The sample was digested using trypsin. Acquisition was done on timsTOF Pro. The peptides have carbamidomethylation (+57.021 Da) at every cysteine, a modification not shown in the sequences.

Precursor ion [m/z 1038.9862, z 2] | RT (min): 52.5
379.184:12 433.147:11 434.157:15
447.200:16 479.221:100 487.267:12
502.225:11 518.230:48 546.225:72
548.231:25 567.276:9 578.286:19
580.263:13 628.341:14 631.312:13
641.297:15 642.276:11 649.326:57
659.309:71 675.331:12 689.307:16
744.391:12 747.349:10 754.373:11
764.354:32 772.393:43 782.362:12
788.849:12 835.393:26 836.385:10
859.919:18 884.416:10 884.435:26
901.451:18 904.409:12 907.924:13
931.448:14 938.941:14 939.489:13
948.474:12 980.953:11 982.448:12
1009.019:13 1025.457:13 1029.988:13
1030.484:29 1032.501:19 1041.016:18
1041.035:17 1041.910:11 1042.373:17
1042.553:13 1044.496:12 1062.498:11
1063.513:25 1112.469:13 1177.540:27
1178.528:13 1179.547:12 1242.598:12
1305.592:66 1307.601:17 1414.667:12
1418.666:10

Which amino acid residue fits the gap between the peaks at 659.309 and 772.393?
The difference is 113.084, which corresponds to leucine or isoleucine (L/I), residue mass 113.084.

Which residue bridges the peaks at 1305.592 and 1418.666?
Observed difference: 113.074. Matching residue: leucine or isoleucine (L/I). Residue mass: 113.084.

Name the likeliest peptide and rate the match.
ISCNALLQDNIADAVTCAK
Reliability: 0.90

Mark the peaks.
internal SCNA: 433.147
y4: 479.221
a5: 518.230
b5: 546.225
y5: 578.286
y11-H2O++: 580.263
y6-H2O: 631.312
b6-H2O: 641.297
b6-NH3: 642.276
y6: 649.326
b6: 659.309
b7-H2O: 754.373
y7: 764.354
b7: 772.393
y8: 835.393
y9-NH3: 931.448
y17++: 938.941
y9: 948.474
y18++: 982.448
precursor-H2O++: 1029.988
precursor-NH3++: 1030.484
y10-H2O: 1044.496
y10: 1062.498
b10-NH3: 1112.469
y11: 1177.540
b11: 1242.598
y12: 1305.592
y13: 1418.666